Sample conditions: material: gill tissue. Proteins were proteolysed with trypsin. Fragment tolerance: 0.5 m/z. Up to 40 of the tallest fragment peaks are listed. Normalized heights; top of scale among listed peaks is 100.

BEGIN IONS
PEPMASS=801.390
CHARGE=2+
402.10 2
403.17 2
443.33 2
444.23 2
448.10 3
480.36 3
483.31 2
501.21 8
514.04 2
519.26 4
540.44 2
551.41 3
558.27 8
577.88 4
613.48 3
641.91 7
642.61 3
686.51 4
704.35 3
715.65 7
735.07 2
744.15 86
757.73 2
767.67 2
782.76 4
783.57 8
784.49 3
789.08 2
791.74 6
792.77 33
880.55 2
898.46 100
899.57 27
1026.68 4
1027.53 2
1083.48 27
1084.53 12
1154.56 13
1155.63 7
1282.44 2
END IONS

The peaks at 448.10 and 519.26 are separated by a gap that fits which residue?
The gap comes to 71.16. The residue that fits is alanine (A), residue mass 71.04.

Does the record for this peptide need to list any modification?
No, nothing to report.

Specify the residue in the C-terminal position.
Arginine, i.e. R.

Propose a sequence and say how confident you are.
  DGFGAAGKPSYAFASR (0.99)

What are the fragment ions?
m/z 448.10: b5
m/z 480.36: y4
m/z 501.21: b6-H2O
m/z 514.04: y9^2
m/z 519.26: b6
m/z 551.41: y5
m/z 558.27: b7-H2O
m/z 577.88: y11^2
m/z 613.48: y12^2
m/z 641.91: y13^2
m/z 686.51: b8-H2O
m/z 704.35: b8
m/z 715.65: y14^2
m/z 744.15: y15^2
m/z 783.57: b9-H2O or y7-H2O
m/z 792.77: precursor-H2O^2
m/z 880.55: y8-H2O
m/z 898.46: y8
m/z 899.57: y8+i
m/z 1026.68: y9
m/z 1027.53: y9+i
m/z 1083.48: y10
m/z 1084.53: y10+i
m/z 1154.56: y11
m/z 1155.63: y11+i